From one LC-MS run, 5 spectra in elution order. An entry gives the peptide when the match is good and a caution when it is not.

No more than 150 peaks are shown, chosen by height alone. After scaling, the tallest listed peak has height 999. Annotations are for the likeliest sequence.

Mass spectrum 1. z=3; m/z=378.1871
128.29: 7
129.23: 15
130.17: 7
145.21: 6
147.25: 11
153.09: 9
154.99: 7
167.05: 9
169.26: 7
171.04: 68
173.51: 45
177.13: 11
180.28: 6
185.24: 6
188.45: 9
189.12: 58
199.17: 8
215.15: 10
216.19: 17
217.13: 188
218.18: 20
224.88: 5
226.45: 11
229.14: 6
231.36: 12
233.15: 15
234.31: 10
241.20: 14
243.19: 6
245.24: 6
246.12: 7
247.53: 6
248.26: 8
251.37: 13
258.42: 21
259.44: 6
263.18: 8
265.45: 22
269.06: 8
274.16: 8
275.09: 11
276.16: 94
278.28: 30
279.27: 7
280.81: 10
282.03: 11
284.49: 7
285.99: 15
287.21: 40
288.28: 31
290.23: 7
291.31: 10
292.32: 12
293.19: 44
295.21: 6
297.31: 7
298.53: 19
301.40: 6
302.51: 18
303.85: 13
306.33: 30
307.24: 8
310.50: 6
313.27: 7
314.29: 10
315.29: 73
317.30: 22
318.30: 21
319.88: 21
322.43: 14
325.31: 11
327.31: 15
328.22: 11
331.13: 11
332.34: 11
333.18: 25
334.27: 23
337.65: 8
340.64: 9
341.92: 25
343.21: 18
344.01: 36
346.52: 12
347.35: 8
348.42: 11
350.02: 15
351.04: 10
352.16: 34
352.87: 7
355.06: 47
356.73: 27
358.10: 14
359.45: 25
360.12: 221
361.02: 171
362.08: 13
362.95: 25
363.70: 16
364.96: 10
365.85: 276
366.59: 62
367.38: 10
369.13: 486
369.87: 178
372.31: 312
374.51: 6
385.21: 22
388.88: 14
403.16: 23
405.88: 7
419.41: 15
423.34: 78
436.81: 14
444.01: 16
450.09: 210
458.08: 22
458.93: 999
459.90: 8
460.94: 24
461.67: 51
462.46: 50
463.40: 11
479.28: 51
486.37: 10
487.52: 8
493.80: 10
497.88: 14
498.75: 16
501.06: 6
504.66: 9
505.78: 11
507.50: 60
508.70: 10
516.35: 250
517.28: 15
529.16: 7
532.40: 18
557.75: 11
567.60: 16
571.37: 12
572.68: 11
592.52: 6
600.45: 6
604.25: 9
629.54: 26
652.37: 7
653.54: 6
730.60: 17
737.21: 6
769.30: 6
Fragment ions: no ion series assigned
Possible sequences: unidentified

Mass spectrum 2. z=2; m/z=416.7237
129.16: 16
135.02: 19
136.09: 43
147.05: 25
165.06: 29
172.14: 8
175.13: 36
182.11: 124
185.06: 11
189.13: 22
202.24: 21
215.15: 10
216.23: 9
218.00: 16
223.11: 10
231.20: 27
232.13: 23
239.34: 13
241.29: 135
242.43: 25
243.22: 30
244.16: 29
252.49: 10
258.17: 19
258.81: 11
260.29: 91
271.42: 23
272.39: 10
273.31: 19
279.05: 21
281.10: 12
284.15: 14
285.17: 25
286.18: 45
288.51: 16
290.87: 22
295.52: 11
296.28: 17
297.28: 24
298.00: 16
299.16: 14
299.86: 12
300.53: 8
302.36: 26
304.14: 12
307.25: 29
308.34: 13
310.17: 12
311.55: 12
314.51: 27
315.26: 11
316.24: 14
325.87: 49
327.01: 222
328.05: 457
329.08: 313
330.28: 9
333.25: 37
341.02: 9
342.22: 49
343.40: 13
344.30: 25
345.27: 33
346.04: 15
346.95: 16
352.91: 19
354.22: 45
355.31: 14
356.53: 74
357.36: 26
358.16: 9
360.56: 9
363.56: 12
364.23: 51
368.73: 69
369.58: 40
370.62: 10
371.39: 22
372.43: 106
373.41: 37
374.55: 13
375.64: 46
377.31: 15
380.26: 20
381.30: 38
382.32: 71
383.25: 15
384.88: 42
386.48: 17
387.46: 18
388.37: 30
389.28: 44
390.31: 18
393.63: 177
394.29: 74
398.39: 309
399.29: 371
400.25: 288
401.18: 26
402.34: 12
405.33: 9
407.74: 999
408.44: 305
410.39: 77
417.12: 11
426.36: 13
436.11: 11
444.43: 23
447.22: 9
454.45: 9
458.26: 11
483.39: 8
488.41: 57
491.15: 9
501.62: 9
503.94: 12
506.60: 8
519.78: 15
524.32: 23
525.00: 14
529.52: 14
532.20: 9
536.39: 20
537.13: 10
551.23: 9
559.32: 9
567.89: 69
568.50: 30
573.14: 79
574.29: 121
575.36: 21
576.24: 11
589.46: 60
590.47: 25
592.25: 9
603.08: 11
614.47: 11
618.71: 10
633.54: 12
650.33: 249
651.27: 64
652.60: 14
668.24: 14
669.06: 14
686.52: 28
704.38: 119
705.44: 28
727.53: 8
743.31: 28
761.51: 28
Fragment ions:
y1	147.05
y2-17	243.22
y2	260.29
b4-18	327.01
b4	345.27
y7-18(2+) or y3-17	372.43
y3	389.28
prec-18(2+)	407.74
y4	488.41
y5	589.46
y5 13C	590.47
y6	704.38
y6 13C	705.44
y7	761.51
Possible sequences:
- AGDTVEIK (95%)
Mods: none

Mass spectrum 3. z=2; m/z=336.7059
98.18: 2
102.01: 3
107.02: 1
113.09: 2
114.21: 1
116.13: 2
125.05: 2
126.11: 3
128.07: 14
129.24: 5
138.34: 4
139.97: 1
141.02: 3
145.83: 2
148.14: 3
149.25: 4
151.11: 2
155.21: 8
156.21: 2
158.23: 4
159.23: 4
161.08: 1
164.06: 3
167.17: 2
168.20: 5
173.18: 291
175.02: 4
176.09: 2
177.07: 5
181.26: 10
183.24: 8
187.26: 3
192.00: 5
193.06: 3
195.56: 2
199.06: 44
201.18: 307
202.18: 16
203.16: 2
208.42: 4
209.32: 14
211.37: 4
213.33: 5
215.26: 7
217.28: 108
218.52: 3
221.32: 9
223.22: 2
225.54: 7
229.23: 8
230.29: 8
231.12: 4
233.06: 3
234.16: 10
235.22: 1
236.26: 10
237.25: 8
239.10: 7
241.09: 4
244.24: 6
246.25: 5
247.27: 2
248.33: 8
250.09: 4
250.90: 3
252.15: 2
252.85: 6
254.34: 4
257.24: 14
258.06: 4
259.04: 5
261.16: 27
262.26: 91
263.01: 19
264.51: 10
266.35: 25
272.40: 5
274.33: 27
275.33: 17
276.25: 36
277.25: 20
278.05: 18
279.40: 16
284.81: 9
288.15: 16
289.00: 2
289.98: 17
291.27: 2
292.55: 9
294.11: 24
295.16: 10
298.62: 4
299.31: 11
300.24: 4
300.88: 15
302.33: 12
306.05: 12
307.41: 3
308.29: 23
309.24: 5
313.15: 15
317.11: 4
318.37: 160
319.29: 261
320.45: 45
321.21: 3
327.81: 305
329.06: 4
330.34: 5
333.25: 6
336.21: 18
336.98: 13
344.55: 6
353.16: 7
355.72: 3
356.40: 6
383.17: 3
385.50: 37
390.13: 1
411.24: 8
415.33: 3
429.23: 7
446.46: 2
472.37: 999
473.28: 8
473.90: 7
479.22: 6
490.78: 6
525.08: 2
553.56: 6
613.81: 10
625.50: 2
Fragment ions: no ion series assigned
Possible sequences: unknown

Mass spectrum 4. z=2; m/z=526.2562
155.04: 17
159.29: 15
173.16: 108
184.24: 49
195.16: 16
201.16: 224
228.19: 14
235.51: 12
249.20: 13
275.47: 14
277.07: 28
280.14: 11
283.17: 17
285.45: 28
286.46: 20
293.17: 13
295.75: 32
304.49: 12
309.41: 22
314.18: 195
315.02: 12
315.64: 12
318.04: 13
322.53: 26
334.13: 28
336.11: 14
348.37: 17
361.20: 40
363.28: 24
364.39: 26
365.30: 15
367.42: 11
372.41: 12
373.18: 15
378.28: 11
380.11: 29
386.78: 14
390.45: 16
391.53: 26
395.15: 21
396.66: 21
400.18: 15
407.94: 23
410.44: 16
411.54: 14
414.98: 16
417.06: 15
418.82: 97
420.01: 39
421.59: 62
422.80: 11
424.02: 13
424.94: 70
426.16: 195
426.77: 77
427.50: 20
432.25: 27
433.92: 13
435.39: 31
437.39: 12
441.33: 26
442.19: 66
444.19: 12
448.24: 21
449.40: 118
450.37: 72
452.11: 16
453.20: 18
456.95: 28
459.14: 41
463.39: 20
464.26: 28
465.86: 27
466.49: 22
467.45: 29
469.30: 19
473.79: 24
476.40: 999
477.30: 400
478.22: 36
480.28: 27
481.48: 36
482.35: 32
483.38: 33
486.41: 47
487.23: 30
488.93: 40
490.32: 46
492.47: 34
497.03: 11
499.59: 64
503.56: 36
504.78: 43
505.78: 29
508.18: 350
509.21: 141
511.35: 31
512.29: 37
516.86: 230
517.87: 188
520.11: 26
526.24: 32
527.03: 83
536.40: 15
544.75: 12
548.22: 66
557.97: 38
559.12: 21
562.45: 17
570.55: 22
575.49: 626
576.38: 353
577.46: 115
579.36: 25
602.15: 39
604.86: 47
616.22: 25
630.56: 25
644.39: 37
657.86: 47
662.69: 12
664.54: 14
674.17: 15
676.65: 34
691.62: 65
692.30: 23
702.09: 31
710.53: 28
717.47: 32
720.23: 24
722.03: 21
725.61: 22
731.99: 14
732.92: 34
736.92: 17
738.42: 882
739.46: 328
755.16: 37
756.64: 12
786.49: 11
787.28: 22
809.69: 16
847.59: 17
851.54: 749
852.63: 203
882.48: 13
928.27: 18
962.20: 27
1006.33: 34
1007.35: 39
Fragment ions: no ion series assigned
Possible sequences: not identified

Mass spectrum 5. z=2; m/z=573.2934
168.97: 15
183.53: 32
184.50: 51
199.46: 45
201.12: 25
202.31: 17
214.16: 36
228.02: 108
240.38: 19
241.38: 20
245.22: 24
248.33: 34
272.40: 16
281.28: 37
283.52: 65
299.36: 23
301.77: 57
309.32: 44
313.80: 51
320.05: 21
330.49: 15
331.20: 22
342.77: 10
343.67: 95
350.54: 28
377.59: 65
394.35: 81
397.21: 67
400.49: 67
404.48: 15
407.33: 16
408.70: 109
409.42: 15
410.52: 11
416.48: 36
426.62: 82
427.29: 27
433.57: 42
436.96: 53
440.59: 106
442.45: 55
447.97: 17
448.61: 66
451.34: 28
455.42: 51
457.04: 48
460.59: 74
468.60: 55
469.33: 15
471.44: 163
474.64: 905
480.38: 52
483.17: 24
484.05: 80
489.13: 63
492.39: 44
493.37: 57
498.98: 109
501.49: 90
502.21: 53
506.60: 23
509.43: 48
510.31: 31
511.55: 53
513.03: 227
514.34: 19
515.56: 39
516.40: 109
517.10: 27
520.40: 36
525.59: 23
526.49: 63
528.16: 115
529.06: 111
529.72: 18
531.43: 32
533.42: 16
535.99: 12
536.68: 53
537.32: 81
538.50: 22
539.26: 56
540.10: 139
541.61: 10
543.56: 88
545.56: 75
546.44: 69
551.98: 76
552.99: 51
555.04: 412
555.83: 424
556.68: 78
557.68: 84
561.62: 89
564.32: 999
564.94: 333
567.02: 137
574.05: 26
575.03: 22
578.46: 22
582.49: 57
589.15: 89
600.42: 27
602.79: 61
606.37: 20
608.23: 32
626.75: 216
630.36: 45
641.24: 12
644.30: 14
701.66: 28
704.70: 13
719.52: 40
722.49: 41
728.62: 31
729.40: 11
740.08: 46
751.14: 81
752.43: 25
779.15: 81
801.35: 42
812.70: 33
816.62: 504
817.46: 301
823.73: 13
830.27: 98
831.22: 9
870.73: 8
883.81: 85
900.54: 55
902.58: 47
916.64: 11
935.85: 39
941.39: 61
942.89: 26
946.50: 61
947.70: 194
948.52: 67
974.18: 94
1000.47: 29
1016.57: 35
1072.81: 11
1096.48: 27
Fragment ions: no ion series assigned
Possible sequences: unknown

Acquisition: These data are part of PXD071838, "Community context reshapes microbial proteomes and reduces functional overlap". Proteins were digested with trypsin. Fragmentation mode: CID. Fragment masses are of low resolution, good to about 0.5 m/z.